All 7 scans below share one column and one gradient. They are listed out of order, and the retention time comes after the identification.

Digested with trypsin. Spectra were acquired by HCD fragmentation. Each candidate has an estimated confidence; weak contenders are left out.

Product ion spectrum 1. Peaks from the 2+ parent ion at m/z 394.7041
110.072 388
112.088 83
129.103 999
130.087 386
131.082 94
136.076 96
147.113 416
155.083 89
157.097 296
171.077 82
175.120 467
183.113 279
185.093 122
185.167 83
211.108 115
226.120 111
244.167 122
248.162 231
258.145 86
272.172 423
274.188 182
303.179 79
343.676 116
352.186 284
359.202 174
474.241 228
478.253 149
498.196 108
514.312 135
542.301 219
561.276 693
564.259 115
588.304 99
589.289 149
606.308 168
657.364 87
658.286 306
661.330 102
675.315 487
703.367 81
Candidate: LNSGNQR
Match confidence: 0.98
Assigned peaks: 112.088: R-NH3 immonium, 175.120: y1, 211.108: b2-NH3, 303.179: y2, 474.241: y4, 561.276: y5, 658.286: y6-NH3, 675.315: y6
Recorded at 4.4 min

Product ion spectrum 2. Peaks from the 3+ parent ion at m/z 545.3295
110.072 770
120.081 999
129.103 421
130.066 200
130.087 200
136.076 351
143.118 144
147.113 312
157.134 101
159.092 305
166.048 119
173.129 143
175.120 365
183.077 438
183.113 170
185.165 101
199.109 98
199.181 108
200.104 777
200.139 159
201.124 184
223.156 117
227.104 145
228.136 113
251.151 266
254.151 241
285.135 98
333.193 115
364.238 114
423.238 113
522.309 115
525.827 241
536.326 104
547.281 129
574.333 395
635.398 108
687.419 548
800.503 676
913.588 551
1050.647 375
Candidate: AQVTAIHLIIGTLQR
Match confidence: 0.99
Assigned peaks: 110.072: H immonium, 173.129: int(VT-CO), 175.120: y1, 183.077: b2-NH3, 183.113: int(VT-H2O), 200.104: b2, 200.139: int(QV-CO), 201.124: int(VT), 223.156: int(IH-CO), 228.136: int(QV), 251.151: int(IH), 364.238: int(IHL), 423.238: int(TAIH), 525.827: y9++, 574.333: y5, 687.419: y6, 800.503: y7, 913.588: y8, 1050.647: y9
Recorded at 54.0 min

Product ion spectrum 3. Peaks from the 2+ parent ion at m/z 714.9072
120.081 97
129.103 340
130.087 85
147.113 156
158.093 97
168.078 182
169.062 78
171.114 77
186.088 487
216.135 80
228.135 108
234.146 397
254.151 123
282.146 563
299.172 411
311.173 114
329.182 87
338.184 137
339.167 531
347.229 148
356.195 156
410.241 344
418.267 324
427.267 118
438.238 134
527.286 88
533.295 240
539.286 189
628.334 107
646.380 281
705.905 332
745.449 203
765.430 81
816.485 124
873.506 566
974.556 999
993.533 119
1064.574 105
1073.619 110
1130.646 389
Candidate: QGLGVTGAVLDALSK
Match confidence: 0.99
Assigned peaks: 129.103: y1-H2O, 130.087: y1-NH3, 147.113: y1, 158.093: a2, 168.078: b2-H2O, 169.062: b2-NH3, 171.114: int(GL), 186.088: b2, 216.135: y2-H2O, 228.135: int(GLG), 234.146: y2, 282.146: b3-NH3, 299.172: b3, 329.182: int(VTGA), 338.184: b4-H2O, 339.167: b4-NH3, 347.229: y3, 356.195: b4, 418.267: y4, 438.238: b5-NH3, 533.295: y5, 539.286: b6-NH3, 646.380: y6, 705.905: precursor-H2O++, 745.449: y7, 765.430: b9-H2O, 816.485: y8, 873.506: y9, 974.556: y10, 993.533: b11-H2O, 1064.574: b12-H2O, 1073.619: y11, 1130.646: y12
Recorded at 62.0 min

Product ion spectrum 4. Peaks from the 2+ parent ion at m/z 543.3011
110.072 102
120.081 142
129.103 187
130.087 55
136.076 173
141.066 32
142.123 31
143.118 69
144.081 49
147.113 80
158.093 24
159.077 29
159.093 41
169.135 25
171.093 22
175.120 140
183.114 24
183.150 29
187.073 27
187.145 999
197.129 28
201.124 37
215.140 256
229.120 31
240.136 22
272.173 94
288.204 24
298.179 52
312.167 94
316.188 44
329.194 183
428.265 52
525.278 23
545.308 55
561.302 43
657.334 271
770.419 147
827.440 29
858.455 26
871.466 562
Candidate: TITLDNVPGR
Match confidence: 0.99
Assigned peaks: 158.093: y1-NH3, 175.120: y1, 187.145: a2, 197.129: b2-H2O, 201.124: int(LD-CO), 215.140: b2, 229.120: int(LD), 298.179: b3-H2O, 312.167: y3-NH3, 316.188: b3, 329.194: y3, 428.265: y4, 525.278: y5-NH3, 657.334: y6, 770.419: y7, 871.466: y8
Recorded at 33.1 min

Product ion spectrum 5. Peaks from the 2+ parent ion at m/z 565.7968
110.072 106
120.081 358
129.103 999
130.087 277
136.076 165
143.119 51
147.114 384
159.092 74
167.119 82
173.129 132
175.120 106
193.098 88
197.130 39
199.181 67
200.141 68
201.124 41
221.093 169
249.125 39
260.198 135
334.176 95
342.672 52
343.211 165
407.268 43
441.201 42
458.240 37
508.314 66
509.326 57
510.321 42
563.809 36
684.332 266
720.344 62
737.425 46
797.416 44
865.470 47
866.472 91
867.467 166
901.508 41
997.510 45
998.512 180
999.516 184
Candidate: GYLLPEDPAR
Match confidence: 0.99
Assigned peaks: 136.076: Y immonium, 175.120: y1, 193.098: a2, 221.093: b2, 334.176: b3, 342.672: y6++, 343.211: y3, 458.240: y4, 684.332: y6, 797.416: y7
Recorded at 38.6 min

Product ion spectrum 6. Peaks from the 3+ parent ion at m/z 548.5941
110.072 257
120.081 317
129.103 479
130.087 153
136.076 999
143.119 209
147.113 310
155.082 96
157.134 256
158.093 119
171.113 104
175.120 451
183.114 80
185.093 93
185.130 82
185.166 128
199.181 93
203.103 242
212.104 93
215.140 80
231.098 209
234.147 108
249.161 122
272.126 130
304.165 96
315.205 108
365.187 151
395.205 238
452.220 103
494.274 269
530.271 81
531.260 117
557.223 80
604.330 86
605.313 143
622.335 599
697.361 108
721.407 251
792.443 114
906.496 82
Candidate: TEATDGYNAVQVGYR
Match confidence: 0.99
Assigned peaks: 136.076: Y immonium, 143.119: int(AV-CO), 158.093: y1-NH3, 171.113: int(AV), 175.120: y1, 203.103: a2, 231.098: b2, 395.205: y3, 494.274: y4, 557.223: b6-H2O, 605.313: y5-NH3, 622.335: y5, 721.407: y6, 792.443: y7, 906.496: y8
Recorded at 33.9 min

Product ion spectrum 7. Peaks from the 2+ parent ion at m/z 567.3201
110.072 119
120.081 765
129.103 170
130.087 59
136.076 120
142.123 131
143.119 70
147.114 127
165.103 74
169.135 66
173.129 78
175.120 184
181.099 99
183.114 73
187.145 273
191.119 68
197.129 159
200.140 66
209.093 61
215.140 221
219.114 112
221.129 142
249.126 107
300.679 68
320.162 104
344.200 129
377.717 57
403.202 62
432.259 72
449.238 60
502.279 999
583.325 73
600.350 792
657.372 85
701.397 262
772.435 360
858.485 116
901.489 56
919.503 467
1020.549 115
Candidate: ITFATPAGLSR
Match confidence: 0.99
Assigned peaks: 120.081: F immonium, 175.120: y1, 187.145: a2, 191.119: int(FA-CO), 197.129: b2-H2O, 215.140: b2, 219.114: int(FA), 221.129: int(TF-CO), 249.126: int(TF), 300.679: y6++, 320.162: int(TFA), 344.200: b3-H2O, 377.717: y8-H2O++, 432.259: y4, 583.325: y6-NH3, 600.350: y6, 701.397: y7, 772.435: y8, 901.489: y9-H2O, 919.503: y9, 1020.549: y10
Recorded at 41.1 min